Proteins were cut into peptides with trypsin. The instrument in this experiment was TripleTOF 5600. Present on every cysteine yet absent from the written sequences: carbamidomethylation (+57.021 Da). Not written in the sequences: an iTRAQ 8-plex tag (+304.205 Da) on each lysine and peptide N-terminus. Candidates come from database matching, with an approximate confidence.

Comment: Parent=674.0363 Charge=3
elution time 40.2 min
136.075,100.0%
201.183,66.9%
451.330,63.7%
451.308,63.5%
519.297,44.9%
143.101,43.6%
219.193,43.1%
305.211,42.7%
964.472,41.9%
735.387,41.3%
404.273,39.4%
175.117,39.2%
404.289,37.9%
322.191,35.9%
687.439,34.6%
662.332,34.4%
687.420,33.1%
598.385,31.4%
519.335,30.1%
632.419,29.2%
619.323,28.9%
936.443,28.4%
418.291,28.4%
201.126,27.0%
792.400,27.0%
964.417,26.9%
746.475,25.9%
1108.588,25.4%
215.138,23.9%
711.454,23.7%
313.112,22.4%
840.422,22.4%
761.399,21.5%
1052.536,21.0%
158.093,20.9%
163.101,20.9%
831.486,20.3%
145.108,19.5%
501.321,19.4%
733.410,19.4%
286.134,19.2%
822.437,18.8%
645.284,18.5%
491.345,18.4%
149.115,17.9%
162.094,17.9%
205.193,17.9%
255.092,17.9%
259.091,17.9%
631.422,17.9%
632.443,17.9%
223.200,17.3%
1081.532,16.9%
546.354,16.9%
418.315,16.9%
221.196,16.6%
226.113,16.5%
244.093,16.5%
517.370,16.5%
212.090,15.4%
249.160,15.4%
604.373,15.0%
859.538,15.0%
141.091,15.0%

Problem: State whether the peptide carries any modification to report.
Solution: No, none to report.

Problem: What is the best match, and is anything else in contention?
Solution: LTPAPQAYLVPENFR, high

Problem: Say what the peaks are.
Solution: Y immonium (136.075), y1 (175.117), y2 (322.191), b4 (687.439), y5 (662.332), b3-H2O (598.385), b2 (519.335), b1 (418.291), y9 (1108.588), y6 (761.399), y1-NH3 (158.093), a2 (491.345)